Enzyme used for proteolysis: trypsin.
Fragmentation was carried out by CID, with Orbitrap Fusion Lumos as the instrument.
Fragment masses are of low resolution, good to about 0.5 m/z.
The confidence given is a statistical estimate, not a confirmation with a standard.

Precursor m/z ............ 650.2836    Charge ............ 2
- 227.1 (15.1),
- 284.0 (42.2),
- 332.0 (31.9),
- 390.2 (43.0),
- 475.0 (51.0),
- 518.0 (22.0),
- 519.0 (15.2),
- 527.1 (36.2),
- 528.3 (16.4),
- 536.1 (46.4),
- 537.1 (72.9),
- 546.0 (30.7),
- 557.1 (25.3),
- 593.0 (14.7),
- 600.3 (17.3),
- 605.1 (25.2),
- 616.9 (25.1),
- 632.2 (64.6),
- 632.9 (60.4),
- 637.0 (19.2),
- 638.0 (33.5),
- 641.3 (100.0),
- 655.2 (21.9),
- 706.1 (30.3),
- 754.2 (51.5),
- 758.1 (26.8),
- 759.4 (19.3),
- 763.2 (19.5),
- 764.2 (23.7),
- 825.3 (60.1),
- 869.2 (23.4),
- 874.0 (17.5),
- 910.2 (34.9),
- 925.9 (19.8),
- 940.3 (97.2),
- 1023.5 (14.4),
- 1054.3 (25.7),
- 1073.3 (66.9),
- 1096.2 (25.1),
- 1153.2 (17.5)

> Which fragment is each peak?
parent-H2O(2+) at 641.3, y8 at 940.3, y7 at 825.3, y6 at 754.2, b3 at 475.0, y9(2+) at 536.1, y3 at 390.2, y4 at 527.1, b7 at 910.2, a2 at 332.0, b4 at 546.0, y9-NH3 at 1054.3, b8 at 1096.2, a4 at 518.0, y5 at 655.2, b9 at 1153.2

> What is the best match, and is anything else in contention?
C(nem)MDAVQHWGK
Conf.: near certain, 99%

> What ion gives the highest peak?
It is parent-H2O(2+) at m/z 641.3: the whole peptide after loss of water.

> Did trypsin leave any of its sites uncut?
No, none.

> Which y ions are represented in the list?
y3, y4, y5, y6, y7, y8 and y9.